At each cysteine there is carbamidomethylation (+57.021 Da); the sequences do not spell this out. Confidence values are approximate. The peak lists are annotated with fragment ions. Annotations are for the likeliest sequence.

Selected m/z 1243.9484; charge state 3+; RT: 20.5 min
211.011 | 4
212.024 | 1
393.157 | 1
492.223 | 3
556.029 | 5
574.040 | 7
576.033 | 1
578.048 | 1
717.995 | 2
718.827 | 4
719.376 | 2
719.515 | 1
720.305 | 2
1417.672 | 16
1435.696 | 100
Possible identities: no peptide assigned

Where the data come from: Proteins were proteolysed with trypsin. Data were collected on Q Exactive.